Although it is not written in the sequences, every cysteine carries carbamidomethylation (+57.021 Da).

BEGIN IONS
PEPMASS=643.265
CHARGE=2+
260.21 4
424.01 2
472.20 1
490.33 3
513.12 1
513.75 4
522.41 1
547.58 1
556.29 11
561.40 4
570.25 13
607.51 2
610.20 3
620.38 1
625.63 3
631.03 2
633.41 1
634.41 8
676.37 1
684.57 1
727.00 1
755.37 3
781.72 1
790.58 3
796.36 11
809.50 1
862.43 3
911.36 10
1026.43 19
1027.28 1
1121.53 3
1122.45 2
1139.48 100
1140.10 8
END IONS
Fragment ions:
260.21  y2
490.33  y4
513.75  b8++
570.25  b9++
610.20  b5
634.41  precursor-H2O++
796.36  b6
862.43  y6
911.36  b7
1026.43  b8
1027.28  b8 M+1
1121.53  b9-H2O
1139.48  b9
Ranked matches:
- DGNHWWDDIQ [confident, 99%]
Mods: none; Chemical formula: C57H72N16O19; Monoisotopic mass: 1284.5160 Da; Share of listed intensity explained: 78%; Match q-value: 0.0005; Protein: Glucose-6-phosphate 1-dehydrogenase (zwf, A0A0H3KGM7); Residues: 485-494; Order not shown by the fragments: D1-H4

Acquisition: Sample organism: Staphylococcus aureus subsp. aureus str. Newman. Proteolysis was carried out with trypsin. Fragment masses are of low resolution, good to about 0.5 m/z.